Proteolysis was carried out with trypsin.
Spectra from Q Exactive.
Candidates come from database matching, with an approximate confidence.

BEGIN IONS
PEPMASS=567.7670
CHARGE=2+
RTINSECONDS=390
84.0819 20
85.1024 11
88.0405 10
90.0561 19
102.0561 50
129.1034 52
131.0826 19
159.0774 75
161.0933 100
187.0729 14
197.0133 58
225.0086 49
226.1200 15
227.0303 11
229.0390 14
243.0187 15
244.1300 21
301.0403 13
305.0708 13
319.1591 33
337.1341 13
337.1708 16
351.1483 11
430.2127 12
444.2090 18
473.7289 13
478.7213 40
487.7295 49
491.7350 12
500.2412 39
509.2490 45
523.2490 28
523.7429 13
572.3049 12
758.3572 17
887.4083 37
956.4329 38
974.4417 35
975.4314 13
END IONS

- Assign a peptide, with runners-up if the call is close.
  DKKAEGEESAA - firm, 99%

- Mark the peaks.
  90.0561 (y1) | 161.0933 (y2) | 244.1300 (b2) | 572.3049 (b5) | 758.3572 (b7) | 887.4083 (b8) | 444.2090 (b8^2+) | 974.4417 (b9) | 487.7295 (b9^2+) | 523.2490 (b10^2+) | 226.1200 (b2-H2O) | 956.4329 (b9-H2O) | 478.7213 (b9-H2O^2+) | 88.0405 (a1) | 131.0826 (SA-CO internal) | 159.0774 (SA internal) | 187.0729 (EG internal) | 84.0819 (immonium K-NH3) | 102.0561 (immonium E)